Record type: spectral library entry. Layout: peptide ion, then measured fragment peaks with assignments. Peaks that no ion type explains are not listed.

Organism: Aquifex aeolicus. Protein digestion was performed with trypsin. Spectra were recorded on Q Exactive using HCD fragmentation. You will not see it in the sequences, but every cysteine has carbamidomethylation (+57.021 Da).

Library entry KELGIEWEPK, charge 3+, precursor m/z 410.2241
159.092[114] Imm-W;
226.155[141] y2-H2O;
240.134[67] b2-H2O;
244.165[999] y2;
258.144[115] b2;
271.634[64] y4-NH3 2+;
288.134[26] internal EW-CO;
298.118[89] internal EW-H2O;
300.155[36] internal ELG;
316.128[42] internal EW;
353.219[37] b3-H2O;
355.198[222] y3-H2O;
371.227[66] b3;
373.209[32] y3;
400.256[36] a4;
413.239[27] internal ELGI;
428.250[515] b4;
513.339[99] a5;
541.335[323] b5;
559.287[261] y4;
688.330[182] y5
Probability correct: 99%

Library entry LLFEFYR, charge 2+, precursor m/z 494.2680
175.119[181] y1;
199.180[663] a2;
227.174[217] b2;
428.720[119] y6-H2O 2+;
485.283[99] b4-H2O;
761.360[999] y5;
874.453[207] y6
Probability correct: 90%

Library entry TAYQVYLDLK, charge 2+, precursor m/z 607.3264
173.093[340] b2;
260.197[443] y2;
375.227[362] y3;
651.369[978] y5;
750.446[999] y6;
861.473[567] y7-NH3;
878.500[636] y7;
1041.562[470] y8
Probability correct: 99%

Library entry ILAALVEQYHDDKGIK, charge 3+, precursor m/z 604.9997
199.180[999] a2;
227.175[448] b2;
242.186[104] y2-H2O;
256.165[373] internal LAA;
298.213[153] b3;
355.235[104] internal AALV;
445.314[126] y4;
560.341[95] y5;
616.800[105] y10 2+;
666.334[303] y11 2+;
675.367[109] y6;
722.874[237] y12 2+;
758.391[241] y13 2+;
793.912[890] y14 2+;
812.425[211] y7;
850.459[174] y15 2+;
975.492[242] y8;
1103.557[117] y9;
1232.592[293] y10;
1331.659[122] y11
Probability correct: 99%

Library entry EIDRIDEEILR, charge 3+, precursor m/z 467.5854
175.119[623] y1;
215.139[420] a2;
225.124[219] b2-H2O;
288.203[736] y2;
401.287[722] y3;
496.250[999] b4-H2O;
500.244[276] internal DRID;
522.295[281] y8 2+;
530.329[564] y4;
579.808[928] y9 2+;
609.336[217] b5-H2O;
636.352[185] y10 2+;
641.361[196] y5-H2O;
659.371[526] y5;
724.359[769] b6-H2O;
774.394[289] y6;
853.406[352] b7-H2O;
982.451[189] b8-H2O
Probability correct: 99%

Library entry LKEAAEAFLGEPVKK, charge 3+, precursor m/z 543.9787
169.133[73] internal PV-CO;
197.128[99] internal PV;
201.087[105] internal EA;
242.185[72] b2;
272.124[95] internal EAA;
275.207[199] y2;
325.223[157] internal PVK;
329.198[42] y6 2+;
357.199[56] b7 2+;
371.230[56] b3;
385.742[151] y7 2+;
401.167[42] internal EAAE;
471.329[484] y4;
513.306[69] b5;
594.837[41] y11 2+;
600.378[69] y5;
630.357[62] y12 2+;
639.384[43] y6-H2O;
642.351[75] b6;
657.393[999] y6;
686.370[41] y13-NH3 2+;
694.876[127] y13 2+;
695.378[137] b7-H2O;
713.384[442] b7;
758.920[106] y14 2+;
770.478[408] y7;
860.451[320] b8;
917.551[180] y8;
988.580[114] y9;
1117.625[59] y10
Probability correct: 99%